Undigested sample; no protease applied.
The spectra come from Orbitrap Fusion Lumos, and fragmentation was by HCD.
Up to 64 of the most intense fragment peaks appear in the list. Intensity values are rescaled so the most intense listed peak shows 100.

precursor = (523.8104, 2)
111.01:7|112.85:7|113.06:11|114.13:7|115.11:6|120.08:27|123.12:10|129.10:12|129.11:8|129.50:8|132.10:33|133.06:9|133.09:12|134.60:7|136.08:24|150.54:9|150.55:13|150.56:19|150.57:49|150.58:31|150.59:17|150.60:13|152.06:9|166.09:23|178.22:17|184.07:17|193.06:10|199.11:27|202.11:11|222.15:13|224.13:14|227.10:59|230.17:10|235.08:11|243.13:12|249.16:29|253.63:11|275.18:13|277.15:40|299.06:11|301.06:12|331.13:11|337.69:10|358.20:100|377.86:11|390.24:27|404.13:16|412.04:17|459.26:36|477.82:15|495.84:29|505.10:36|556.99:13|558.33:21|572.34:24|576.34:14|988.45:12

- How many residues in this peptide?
  The peptide is 9 residues long.

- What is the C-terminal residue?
  L/I, leucine or isoleucine.

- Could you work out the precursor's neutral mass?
  1045.606 Da, the result of (m/z minus 1.00728) times 2.

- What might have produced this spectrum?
  IYLVSIPEL (prob. 0.99)

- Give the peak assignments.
  y3 358.20, b2 277.15, y1 132.10, a2 249.16, b3 390.24, Imm-Y 136.08, b5-H2O 558.33, b5 576.34, y2-H2O 243.13

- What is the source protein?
  V-type proton ATPase 116 kDa subunit a 2 (ATP6V0A2, Q9Y487), residues 583 to 591.

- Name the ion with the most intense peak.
  The ion observed at m/z 358.20 is y3. It represents the last 3 residues (PEL), charge 1+.

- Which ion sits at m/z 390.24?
  The ion at m/z 390.24 is b3, corresponding to the first 3 residues (IYL), charge 1+.

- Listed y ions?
  y1 and y3.